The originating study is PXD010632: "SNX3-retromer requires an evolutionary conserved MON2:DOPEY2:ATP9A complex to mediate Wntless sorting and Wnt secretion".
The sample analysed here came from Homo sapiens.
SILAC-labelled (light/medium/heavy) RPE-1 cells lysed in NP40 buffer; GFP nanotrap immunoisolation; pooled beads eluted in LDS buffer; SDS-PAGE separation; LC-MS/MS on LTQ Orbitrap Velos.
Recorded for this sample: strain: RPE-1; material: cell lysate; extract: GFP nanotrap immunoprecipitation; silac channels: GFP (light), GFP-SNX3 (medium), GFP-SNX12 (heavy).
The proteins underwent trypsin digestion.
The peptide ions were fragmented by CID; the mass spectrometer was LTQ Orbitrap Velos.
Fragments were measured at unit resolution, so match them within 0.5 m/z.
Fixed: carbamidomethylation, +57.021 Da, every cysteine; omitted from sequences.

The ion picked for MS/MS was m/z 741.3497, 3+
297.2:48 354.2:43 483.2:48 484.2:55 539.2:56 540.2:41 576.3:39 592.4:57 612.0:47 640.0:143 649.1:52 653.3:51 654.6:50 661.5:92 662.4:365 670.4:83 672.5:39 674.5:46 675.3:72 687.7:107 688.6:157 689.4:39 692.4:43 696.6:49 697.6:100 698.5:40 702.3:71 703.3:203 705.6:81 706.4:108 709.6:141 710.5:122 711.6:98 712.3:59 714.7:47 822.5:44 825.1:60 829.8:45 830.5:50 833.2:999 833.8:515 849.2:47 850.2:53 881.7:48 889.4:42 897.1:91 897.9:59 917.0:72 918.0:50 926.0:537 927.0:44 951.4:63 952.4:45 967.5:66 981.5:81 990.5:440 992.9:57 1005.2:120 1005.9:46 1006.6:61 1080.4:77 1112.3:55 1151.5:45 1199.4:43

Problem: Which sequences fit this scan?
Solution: EIEGQWGVTAAEEEEENK[+8.0142]R[+10.0083] (99%)

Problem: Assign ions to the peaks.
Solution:
354.2,b3-H2O+
539.2,b5-H2O+
576.3,y9++
662.4,y11++
675.3,y5-H2O+
703.3,y12-NH3++ or y12-H2O++
822.5,y6+
829.8,b15++
833.2,y14++
926.0,y16++
981.5,y17-H2O++
990.5,y17++
1080.4,y8+
1151.5,y9+